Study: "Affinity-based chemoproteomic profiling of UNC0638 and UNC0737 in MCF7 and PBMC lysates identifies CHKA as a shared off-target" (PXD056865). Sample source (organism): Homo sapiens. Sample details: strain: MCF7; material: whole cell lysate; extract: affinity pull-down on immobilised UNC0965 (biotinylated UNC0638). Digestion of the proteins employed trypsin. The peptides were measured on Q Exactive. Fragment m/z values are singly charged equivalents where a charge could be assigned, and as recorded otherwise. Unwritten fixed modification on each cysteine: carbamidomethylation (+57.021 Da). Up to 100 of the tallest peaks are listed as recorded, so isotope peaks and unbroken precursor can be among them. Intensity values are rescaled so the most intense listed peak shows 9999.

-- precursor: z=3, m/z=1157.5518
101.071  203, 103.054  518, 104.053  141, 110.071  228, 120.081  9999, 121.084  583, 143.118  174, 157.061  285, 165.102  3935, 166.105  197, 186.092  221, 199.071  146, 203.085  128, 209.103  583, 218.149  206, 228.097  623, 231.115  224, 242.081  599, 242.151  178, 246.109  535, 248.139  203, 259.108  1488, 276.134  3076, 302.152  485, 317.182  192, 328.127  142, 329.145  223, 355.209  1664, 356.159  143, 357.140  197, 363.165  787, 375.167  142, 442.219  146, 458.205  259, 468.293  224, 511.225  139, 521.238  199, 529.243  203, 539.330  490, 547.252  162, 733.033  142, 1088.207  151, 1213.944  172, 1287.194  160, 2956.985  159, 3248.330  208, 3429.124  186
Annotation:
mz,ion
101.071,imm. Q
110.071,imm. H
120.081,imm. F
121.084,imm. F+i
209.103,int HA
218.149,y2
242.151,int LQ
355.209,y3
357.140,int GSPD
468.293,y4
539.330,y5
Peptide matches:
1. EVDLQSLKGSPDEENEEIEDLSDAAFAALHAK (0.60)
Precursor neutral mass: 3469.634 Da